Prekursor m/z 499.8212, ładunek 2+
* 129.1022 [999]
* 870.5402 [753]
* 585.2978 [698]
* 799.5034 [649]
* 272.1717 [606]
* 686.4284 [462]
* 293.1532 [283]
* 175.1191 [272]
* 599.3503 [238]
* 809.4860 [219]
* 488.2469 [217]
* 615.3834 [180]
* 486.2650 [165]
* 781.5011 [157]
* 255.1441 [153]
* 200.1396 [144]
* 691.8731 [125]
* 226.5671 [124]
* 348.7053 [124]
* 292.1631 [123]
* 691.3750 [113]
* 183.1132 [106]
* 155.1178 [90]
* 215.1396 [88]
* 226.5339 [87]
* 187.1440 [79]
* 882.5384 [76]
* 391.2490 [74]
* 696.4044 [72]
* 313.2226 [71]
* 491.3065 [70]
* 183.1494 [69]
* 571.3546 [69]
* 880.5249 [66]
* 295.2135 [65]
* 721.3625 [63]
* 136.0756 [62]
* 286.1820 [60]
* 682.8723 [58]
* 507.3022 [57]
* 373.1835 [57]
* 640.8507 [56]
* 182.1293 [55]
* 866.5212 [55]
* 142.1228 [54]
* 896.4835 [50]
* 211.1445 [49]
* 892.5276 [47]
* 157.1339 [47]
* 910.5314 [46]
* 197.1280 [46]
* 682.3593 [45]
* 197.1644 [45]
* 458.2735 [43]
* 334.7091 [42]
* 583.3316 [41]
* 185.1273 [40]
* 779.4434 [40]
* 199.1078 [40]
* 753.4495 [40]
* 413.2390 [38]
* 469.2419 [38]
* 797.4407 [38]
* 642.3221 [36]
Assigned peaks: 175.12 y1, 182.13 b2-18, 183.11 b2-17, 200.14 b2, 295.21 b3-18, 313.22 b3, 334.71 y6-18^2+, 391.25 y7-18^2+, 413.24 int. IADI, 491.31 prec-17^2+, 615.38 y5, 781.50 y7-18, 799.50 y7, 870.54 y8
Suggested sequence: KAIADILVR
Reliability: very high
Elemental formula: C45H83N13O12
Calculated monoisotopic mass: 997.6284 Da
Precursor error: -0.6 ppm
Bond coverage: 5 of 8
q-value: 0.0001
Precursor neutral mass: 997.628 Da
Further peaks fit a co-eluting peptide: ITDRIPLTPSEPR, 3+, precursor 498.95. Ions: 215.14 b2, 272.17 y2, 486.27 b4, 488.25 y4, 585.30 y5, 599.35 b5, 696.40 b6, 809.49 b7, 896.48 y8, 910.53 b8

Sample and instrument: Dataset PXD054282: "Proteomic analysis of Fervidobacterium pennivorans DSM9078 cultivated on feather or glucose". The sample comes from Fervidobacterium pennivorans DSM 9078. Enzymatic digestion was performed using trypsin. Spectrometer: Orbitrap Exploris 480.